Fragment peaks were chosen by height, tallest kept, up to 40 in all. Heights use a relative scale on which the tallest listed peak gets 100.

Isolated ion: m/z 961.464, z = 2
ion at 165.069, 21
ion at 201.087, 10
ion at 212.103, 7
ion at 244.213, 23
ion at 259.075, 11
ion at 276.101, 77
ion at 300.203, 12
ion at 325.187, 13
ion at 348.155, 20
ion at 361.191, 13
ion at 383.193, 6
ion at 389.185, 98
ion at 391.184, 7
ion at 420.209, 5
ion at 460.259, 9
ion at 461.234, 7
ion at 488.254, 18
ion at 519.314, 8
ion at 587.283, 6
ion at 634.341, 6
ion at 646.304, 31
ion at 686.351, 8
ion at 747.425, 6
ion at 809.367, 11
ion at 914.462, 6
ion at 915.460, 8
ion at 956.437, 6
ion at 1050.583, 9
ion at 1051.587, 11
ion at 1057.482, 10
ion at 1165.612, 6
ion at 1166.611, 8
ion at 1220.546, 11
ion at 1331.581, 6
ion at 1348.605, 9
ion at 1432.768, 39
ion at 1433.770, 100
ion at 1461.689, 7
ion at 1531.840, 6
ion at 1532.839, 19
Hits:
  EAFLIQYTFYPEGSEK - high
Molecular formula: C91H128N18O28; Matched intensity: 18%; Cleavages seen: 10 of 15; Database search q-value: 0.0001; Protein's organism: Entamoeba histolytica; Observed mass: 1920.913 Da
Peak assignments: 420.209 y4, 646.304 y6 +PE, 809.367 y7 +Y, 956.437 y8 +F, 1057.482 y9 +T, 1220.546 y10 +Y, 1348.605 y11 +Q, 1461.689 y12 +I, 201.087 b2 +EA, 348.155 b3 +F, 1331.581 y11-NH3
Another precursor seems to contribute: M(+15.99)QIVPAVDGFVIDSAITK/2 at m/z 960.51, with 276.101 b2, 389.185 b3, 488.254 b4, 519.314 y5, 634.341 y6, 747.425 y7, 1050.583 y10, 1165.612 y11, 1432.768 y14, 1531.840 y15

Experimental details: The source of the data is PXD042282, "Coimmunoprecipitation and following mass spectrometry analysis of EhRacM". The sample material stems from Entamoeba histolytica HM-1:IMSS. Experimental condition: strain: HM-1:IMSS; material: trophozoites; genotype: empty vector (pEhEx-HA mock); treatment: DSP crosslinking; medium: BIS medium; extract: anti-HA co-immunoprecipitation eluate. The proteins had been digested by trypsin. Mass spectrometer: Orbitrap Fusion Lumos.